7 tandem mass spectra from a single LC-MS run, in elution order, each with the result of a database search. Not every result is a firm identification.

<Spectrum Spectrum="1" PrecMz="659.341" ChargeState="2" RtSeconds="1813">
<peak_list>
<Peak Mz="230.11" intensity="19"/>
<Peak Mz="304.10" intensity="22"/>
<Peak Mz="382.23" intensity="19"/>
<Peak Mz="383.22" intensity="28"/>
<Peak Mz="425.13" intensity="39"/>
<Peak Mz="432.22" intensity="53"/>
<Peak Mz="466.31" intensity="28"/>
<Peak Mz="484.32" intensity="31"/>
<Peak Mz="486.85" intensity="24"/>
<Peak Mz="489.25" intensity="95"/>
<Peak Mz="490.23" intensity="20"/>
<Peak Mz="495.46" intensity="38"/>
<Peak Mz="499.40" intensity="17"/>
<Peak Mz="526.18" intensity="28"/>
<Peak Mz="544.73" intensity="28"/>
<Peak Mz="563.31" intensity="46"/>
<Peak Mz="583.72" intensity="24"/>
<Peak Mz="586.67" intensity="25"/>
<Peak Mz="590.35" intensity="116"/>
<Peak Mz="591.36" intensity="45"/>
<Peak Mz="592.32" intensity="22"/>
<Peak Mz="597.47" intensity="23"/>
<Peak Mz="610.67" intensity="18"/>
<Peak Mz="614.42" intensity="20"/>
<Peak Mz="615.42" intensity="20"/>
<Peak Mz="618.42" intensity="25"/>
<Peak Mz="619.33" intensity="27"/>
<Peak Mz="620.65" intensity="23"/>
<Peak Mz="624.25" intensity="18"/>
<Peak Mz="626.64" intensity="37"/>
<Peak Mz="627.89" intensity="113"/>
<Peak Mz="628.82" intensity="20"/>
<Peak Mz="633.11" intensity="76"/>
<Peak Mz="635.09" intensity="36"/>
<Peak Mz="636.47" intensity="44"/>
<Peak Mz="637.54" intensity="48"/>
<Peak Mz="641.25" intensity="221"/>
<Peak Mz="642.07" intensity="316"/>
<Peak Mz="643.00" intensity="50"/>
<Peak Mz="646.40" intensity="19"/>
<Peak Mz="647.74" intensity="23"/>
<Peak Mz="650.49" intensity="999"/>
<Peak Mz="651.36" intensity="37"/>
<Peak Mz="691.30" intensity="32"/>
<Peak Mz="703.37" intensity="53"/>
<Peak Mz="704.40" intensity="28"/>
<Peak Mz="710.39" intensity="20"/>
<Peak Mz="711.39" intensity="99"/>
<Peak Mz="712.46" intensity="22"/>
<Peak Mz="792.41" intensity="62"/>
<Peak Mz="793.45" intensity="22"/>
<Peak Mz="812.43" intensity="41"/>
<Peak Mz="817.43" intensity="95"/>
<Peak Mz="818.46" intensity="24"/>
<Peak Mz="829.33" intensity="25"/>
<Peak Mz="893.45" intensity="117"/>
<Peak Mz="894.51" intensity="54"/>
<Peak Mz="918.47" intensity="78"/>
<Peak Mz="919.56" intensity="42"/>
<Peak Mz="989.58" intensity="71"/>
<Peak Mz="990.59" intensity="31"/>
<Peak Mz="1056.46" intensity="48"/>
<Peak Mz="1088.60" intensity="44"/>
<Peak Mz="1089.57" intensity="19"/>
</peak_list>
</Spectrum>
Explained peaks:
- b2, 230.11
- y2, 304.10
- b4-H2O, 382.23
- b4-NH3, 383.22
- y3, 432.22
- b5-NH3, 484.32
- y4, 489.25
- y4 iso1, 490.23
- y5, 590.35
- y5 iso1, 591.36
- precursor-H2O++, 650.49
- y6, 703.37
- y6 iso1, 704.40
- b7-H2O, 710.39
- b7-NH3, 711.39
- b7-NH3 iso1, 712.46
- b8-NH3, 812.43
- y7, 817.43
- y7 iso1, 818.46
- y8, 918.47
- y8 iso1, 919.56
- y9, 989.58
- y9 iso1, 990.59
- y10, 1088.60
- y10 iso1, 1089.57
Match: QTVATNLTGQER
Confidence: near certain
Close rivals: none found

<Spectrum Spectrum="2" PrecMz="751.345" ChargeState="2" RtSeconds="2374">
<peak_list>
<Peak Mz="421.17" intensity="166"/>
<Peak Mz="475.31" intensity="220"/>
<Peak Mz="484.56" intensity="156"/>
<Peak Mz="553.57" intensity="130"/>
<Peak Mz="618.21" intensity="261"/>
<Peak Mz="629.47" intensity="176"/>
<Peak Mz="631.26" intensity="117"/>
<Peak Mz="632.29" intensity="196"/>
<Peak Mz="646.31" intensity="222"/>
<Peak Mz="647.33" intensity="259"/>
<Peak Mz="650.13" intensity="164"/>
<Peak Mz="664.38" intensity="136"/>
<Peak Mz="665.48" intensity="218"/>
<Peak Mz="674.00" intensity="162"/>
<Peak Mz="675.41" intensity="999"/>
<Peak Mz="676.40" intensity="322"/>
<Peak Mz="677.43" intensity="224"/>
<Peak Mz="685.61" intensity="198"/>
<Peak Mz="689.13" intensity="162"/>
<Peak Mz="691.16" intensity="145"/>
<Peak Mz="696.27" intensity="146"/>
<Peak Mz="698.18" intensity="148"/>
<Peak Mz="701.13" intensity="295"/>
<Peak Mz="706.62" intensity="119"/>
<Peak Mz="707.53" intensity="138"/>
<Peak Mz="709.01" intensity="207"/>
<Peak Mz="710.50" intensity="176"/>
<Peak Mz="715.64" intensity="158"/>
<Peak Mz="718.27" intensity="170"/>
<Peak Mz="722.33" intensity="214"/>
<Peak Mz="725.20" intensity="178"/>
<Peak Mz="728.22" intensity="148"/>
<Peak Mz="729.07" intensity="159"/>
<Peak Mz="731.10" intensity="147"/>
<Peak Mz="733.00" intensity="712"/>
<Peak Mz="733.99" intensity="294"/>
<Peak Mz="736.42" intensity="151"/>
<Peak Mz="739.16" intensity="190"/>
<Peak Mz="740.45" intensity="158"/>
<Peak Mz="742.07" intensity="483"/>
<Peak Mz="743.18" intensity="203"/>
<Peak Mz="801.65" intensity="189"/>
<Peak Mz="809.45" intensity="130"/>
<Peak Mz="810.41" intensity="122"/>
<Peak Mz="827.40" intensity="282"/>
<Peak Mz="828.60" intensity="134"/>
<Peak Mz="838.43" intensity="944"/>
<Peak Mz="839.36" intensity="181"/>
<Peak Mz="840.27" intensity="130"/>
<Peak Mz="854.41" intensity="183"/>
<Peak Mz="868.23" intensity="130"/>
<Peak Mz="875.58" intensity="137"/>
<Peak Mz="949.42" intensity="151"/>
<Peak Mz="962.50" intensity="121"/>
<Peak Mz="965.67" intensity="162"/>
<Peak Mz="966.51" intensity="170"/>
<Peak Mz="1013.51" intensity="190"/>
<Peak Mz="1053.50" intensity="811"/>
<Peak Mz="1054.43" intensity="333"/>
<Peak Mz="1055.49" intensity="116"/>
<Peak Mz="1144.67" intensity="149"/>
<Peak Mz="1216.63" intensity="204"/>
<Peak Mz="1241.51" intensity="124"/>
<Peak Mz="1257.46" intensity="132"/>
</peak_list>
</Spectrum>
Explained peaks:
- a4, 421.17
- y4, 475.31
- y5, 618.21
- b6-H2O, 646.31
- b6-NH3, 647.33
- b6, 664.38
- y6, 675.41
- y6 iso1, 676.40
- precursor-H2O++, 742.07
- b7-H2O, 809.45
- b7, 827.40
- b7 iso1, 828.60
- y7, 838.43
- y7 iso1, 839.36
- y8-NH3, 949.42
- y8, 966.51
- y9, 1053.50
- y9 iso1, 1054.43
- y10, 1216.63
Match: IGDYSQYGE[+14.0157]AQEK
Confidence: toss-up
Close rivals: IGDYSQYGEAQE[+14.0157]K, long shot
Too few site-determining ions to place the modification firmly.

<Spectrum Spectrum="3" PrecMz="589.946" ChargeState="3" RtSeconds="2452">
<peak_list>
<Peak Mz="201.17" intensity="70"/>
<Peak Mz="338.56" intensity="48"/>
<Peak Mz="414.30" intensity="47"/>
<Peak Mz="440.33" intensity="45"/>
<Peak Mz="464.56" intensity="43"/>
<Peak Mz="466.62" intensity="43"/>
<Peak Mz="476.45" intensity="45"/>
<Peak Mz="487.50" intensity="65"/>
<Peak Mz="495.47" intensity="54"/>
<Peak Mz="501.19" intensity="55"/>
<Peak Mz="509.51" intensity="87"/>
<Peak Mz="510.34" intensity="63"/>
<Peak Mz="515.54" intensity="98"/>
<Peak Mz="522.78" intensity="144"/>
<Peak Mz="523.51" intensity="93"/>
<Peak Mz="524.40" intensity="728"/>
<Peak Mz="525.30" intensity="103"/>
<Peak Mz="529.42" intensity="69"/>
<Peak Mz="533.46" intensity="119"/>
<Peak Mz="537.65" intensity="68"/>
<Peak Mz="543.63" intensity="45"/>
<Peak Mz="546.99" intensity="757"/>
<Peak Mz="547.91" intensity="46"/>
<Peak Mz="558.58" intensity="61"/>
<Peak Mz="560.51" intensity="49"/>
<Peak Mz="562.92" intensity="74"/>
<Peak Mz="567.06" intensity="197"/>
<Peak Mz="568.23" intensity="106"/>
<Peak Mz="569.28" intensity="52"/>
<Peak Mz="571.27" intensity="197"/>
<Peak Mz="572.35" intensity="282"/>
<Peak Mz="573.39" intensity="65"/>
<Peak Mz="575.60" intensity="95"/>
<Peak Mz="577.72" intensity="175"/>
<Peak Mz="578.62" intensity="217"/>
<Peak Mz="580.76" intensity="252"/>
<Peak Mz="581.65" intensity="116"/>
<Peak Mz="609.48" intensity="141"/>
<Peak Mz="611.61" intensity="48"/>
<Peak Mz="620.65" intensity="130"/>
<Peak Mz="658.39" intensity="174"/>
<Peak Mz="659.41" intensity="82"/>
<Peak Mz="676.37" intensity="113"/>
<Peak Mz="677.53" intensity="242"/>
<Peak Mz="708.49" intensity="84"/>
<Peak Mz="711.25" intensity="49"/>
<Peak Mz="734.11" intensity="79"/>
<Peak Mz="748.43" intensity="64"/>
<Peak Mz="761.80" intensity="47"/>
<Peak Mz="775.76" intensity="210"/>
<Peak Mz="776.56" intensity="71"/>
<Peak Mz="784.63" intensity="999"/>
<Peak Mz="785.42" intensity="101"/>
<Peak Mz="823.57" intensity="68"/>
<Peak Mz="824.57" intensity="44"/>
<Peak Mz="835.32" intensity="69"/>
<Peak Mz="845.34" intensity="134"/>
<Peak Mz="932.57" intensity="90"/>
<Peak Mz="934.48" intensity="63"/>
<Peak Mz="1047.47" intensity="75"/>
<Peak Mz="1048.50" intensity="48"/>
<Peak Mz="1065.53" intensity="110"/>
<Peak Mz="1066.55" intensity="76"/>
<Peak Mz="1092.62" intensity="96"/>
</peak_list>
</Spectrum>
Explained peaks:
- y4, 495.47
- b5, 529.42
- y10++, 546.99
- b11-H2O++, 571.27
- b11++, 580.76
- y5, 609.48
- y11++, 620.65
- b6-H2O, 658.39
- b6, 676.37
- y12++, 677.53
- y6, 708.49
- y13++, 734.11
- y14++, 784.63
- y7, 823.57
- y7 iso1, 824.57
- y10, 1092.62
Match: TVTINM[+15.9949]PN[+0.9840]GDVNNYAK
Confidence: very likely
Close rivals: none found
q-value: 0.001

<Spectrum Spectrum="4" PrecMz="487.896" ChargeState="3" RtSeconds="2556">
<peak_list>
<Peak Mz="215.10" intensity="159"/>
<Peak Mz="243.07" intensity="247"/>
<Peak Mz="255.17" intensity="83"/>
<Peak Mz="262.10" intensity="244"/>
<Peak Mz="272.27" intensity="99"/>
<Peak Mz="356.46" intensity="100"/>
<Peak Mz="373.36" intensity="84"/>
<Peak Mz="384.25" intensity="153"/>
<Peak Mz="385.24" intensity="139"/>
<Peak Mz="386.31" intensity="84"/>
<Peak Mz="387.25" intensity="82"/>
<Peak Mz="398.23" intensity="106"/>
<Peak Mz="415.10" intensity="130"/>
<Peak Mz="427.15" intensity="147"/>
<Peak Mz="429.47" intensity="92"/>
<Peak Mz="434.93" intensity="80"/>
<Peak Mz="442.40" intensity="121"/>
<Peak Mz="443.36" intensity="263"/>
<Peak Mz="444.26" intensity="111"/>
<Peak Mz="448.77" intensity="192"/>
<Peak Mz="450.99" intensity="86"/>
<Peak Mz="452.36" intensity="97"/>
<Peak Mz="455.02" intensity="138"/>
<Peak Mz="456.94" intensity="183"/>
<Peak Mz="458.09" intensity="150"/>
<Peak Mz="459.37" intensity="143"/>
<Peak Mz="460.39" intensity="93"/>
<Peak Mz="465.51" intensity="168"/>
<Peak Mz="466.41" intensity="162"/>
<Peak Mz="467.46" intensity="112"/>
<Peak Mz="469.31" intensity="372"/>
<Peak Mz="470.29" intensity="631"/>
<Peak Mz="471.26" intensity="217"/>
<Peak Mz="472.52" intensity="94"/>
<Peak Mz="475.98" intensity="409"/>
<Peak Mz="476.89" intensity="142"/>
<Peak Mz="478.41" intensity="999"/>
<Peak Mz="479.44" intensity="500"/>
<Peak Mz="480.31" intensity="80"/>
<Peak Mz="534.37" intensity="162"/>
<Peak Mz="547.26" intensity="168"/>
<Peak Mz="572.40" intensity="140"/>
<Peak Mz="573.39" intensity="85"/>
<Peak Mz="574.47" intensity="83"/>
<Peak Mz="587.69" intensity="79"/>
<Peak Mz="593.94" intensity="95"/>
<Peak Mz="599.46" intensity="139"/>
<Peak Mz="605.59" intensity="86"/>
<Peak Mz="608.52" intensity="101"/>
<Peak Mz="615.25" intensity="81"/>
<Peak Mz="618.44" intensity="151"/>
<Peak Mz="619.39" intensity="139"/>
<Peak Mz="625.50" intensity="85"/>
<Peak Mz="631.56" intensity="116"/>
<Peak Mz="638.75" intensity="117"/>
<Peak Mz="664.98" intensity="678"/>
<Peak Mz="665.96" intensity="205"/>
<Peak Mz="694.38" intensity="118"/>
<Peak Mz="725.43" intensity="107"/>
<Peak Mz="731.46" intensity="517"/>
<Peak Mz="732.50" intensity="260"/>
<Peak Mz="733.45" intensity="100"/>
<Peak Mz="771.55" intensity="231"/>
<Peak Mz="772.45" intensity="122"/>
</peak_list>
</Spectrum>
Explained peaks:
- a2, 215.10
- b2, 243.07
- b6++, 384.25
- y7++, 398.23
- y5, 547.26
- y6, 694.38
Match: NKMEYTFGDEVK picked at isotope +1
Confidence: very likely
Close rivals: none found
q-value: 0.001

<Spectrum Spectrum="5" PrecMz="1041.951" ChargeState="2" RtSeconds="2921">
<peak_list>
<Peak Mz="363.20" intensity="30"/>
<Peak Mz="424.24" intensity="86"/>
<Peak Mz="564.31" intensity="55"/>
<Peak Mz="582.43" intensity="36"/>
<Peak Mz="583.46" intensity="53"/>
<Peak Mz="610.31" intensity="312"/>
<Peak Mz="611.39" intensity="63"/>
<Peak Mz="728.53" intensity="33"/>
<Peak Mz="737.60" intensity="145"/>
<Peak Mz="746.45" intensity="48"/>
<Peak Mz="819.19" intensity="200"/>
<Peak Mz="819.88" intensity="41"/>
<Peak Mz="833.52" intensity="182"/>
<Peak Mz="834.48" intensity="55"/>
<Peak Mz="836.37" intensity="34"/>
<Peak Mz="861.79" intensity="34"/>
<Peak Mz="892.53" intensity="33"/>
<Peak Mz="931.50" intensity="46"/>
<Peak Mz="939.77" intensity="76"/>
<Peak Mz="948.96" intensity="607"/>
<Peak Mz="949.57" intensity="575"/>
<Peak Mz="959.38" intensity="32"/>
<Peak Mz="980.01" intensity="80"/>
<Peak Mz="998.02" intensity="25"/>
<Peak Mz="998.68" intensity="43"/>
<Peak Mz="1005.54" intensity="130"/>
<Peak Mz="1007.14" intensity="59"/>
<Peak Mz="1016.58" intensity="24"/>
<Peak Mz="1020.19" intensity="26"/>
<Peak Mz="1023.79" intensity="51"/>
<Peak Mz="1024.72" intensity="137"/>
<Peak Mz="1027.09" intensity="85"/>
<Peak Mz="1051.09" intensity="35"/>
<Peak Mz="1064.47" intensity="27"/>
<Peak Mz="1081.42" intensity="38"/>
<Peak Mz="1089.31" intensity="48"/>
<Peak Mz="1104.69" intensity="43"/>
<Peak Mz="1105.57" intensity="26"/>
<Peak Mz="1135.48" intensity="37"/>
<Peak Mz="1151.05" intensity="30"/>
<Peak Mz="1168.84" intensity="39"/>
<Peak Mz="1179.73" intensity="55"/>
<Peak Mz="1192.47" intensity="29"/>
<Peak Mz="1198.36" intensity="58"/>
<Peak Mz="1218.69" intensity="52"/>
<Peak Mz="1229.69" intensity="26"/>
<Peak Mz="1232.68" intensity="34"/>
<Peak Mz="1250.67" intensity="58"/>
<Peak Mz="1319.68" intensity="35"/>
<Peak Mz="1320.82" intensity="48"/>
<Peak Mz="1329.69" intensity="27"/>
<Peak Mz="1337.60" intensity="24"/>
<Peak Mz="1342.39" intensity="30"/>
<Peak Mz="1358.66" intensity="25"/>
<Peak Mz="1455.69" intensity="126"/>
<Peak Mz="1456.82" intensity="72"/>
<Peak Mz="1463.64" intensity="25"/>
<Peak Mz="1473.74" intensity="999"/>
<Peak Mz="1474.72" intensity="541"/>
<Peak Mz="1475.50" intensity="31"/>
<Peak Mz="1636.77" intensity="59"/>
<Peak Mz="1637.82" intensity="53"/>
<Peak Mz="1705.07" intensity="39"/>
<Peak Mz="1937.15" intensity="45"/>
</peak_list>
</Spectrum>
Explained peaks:
- y3, 363.20
- a5, 582.43
- y5, 583.46
- b5, 610.31
- b5 iso1, 611.39
- y14++, 737.60
- y15++, 819.19
- y7, 833.52
- y7 iso1, 834.48
- y8-NH3, 931.50
- y17++, 948.96
- y9, 1005.54
- y10, 1104.69
- y10 iso1, 1105.57
- b11, 1135.48
- y11, 1218.69
- b12-H2O, 1232.68
- b12, 1250.67
- b13, 1337.60
- y13-H2O, 1358.66
- y14-H2O, 1455.69
- y14-H2O iso1, 1456.82
- y14, 1473.74
- y14 iso1, 1474.72
- y15, 1636.77
- y15 iso1, 1637.82
Match: GEPYYPGTNVGN[+0.9840]SYGYSEK
Confidence: near certain
Close rivals: none found
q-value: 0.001

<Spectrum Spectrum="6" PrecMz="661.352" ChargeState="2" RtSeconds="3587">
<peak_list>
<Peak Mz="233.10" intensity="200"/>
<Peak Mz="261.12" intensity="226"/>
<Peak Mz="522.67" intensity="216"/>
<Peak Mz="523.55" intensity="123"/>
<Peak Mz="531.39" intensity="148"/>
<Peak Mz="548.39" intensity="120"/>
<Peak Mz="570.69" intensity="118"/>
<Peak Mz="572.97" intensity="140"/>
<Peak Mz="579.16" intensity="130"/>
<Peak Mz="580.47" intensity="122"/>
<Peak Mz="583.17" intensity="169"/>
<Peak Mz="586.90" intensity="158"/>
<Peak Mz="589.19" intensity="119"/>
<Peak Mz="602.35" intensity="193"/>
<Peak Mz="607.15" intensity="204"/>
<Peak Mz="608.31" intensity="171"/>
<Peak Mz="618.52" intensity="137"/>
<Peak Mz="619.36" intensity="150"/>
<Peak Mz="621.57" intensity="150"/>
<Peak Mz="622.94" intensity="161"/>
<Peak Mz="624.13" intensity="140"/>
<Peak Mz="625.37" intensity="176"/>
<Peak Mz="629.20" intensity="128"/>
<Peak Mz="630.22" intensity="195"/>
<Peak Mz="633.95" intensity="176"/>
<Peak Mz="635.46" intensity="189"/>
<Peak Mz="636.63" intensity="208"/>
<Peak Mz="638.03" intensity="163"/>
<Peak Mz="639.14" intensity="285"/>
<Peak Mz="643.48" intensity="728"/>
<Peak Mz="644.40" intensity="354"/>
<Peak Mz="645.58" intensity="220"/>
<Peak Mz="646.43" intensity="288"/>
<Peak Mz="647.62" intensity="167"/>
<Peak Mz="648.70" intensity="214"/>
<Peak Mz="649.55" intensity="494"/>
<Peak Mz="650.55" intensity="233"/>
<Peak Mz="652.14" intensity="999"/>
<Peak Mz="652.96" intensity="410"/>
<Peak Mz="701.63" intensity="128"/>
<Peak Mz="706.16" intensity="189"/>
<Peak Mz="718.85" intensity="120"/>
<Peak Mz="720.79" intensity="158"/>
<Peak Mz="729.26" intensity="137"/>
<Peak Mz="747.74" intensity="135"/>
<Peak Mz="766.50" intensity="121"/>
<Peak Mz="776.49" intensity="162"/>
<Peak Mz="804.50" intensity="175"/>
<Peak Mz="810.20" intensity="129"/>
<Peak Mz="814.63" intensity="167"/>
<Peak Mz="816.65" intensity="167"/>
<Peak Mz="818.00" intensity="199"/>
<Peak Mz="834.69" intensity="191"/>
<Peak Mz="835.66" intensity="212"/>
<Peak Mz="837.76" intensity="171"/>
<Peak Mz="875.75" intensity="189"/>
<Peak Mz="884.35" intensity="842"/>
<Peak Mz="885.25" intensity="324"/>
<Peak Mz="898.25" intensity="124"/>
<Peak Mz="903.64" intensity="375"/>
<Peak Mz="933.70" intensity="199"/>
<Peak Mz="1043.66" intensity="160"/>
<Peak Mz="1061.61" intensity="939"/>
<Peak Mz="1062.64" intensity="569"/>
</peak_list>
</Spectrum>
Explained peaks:
- a2, 233.10
- y3 or b2, 261.12
- y11++, 531.39
- y6, 602.35
- precursor-H2O++, 652.14
- y7, 701.63
- y8, 816.65
- y9, 903.64
- b10-H2O or y11-H2O, 1043.66
- y11, 1061.61
- y11 iso1, 1062.64
Match: FLGTSDVDIIGGK
Confidence: very likely
Close rivals: none found
Protein match: Precursor of the S-layer proteins (slpA, Q183M8)

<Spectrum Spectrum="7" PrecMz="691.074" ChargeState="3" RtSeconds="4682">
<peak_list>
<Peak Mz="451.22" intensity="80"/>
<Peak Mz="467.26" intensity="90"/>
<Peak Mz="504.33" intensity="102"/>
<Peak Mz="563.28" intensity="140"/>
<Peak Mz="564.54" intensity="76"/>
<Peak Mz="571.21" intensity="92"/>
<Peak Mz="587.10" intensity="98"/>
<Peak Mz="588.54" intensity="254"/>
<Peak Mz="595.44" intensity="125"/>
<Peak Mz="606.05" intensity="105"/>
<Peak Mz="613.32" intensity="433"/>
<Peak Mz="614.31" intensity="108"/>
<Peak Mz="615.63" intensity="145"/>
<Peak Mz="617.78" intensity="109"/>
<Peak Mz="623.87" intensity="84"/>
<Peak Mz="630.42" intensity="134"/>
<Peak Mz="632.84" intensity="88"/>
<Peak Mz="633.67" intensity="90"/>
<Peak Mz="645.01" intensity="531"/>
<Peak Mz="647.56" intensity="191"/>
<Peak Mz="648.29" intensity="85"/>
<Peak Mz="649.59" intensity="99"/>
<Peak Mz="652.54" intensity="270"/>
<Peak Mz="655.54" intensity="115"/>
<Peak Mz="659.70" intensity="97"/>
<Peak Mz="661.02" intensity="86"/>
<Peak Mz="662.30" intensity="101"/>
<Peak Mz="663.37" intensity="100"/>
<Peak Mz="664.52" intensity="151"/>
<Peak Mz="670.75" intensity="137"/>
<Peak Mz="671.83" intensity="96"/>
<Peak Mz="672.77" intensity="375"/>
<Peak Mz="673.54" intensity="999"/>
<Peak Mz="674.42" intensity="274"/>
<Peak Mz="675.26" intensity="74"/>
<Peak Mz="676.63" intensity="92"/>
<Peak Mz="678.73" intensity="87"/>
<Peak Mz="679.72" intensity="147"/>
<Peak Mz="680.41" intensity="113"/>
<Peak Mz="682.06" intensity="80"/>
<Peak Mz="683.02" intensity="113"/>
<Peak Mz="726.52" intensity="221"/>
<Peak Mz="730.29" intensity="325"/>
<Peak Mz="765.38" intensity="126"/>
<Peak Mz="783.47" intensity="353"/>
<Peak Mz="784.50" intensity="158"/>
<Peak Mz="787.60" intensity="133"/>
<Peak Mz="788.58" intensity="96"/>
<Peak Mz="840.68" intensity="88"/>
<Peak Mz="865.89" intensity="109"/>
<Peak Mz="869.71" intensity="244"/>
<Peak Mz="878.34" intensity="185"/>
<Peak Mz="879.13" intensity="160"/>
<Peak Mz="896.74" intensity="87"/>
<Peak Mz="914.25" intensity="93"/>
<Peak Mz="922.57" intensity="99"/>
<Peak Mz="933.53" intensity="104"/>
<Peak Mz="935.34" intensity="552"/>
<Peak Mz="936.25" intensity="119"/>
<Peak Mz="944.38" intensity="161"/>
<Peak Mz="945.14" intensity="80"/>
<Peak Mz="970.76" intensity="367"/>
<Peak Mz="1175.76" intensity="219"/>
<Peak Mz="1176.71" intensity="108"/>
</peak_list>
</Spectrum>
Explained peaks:
- b4, 504.33
- b10++, 588.54
- y6-H2O, 595.44
- y6, 613.32
- y6 iso1, 614.31
- b11++, 645.01
- b12++, 673.54
- y7, 726.52
- b13++, 730.29
- y8, 783.47
- y8 iso1, 784.50
- y9, 896.74
- b8, 933.53
- b17++, 935.34
- b18++, 970.76
- b10, 1175.76
- b10 iso1, 1176.71
Match: NLYLTTQVLELGIPTVIAL
Confidence: very likely
Close rivals: none found
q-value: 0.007

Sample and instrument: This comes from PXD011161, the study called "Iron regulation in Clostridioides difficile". The specimen is from Clostridioides difficile 050-P50-2011. Conditions of this sample: material: cells (cytoplasmic proteome); genotype: wild type; treatment: low iron; dose: 0.2 µM iron; time: exponential growth phase; medium: Clostridium difficile minimal medium (CDMM). Protease: trypsin. MS2 spectra: CID, acquired on LTQ Orbitrap Elite. Fragment m/z values are accurate only to about 0.5.